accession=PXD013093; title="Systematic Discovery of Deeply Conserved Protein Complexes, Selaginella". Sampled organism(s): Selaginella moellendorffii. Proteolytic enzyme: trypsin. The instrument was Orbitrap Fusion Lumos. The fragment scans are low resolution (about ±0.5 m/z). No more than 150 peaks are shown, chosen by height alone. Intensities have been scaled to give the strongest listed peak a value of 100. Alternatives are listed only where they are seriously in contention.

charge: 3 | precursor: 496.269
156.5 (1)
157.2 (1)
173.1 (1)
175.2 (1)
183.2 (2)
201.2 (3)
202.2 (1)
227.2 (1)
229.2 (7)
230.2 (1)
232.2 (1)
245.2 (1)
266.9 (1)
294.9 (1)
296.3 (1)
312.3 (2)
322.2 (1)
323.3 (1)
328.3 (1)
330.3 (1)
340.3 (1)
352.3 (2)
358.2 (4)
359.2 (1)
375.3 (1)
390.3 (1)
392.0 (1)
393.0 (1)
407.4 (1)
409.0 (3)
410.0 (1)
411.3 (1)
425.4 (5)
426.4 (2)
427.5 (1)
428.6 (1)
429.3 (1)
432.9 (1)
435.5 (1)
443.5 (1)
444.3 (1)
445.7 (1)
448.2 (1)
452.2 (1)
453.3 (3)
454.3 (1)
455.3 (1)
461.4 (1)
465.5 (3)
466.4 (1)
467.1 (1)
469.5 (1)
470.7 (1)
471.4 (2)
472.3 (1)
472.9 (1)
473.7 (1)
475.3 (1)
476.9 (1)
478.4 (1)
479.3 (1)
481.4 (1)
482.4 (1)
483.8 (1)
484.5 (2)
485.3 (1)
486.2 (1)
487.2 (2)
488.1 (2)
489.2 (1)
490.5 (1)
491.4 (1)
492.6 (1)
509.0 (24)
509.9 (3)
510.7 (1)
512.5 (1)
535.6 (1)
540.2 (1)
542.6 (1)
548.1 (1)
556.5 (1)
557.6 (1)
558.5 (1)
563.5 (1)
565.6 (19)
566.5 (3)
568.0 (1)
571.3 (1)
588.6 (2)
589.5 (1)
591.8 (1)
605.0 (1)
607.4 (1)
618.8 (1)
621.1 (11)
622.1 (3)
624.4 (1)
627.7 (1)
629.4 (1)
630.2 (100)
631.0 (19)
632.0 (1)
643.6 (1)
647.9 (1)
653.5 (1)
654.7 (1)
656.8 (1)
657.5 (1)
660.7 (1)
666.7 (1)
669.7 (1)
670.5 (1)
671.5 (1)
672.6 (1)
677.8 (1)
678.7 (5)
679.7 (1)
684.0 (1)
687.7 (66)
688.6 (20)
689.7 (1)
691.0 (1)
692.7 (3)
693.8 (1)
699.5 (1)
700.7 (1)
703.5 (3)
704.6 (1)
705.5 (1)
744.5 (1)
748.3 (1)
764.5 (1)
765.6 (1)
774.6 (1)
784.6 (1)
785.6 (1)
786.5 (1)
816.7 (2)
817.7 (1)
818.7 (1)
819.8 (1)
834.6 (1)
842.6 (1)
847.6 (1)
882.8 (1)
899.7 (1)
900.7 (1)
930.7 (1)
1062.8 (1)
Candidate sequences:
1. LDEISLLDYLHR (confidence 99%)
Formula: C67H107N17O21
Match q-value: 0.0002
Order taken from the database: D8-Y9, L10-R12
Fragment annotation: 425.4 -> y3 | 703.5 -> y5 | 352.3 -> y5++ | 409.0 -> y6++ | 465.5 -> y7++ | 509.0 -> y8++ | 565.6 -> y9++ | 630.2 -> y10++ | 687.7 -> y11++ | 229.2 -> b2 | 358.2 -> b3 | 471.4 -> b4 | 621.1 -> y10-H2O++ | 453.3 -> b4-H2O | 201.2 -> a2 | 359.2 -> b3 isotope | 426.4 -> y3 isotope | 454.3 -> b4-H2O isotope | 704.6 -> y5 isotope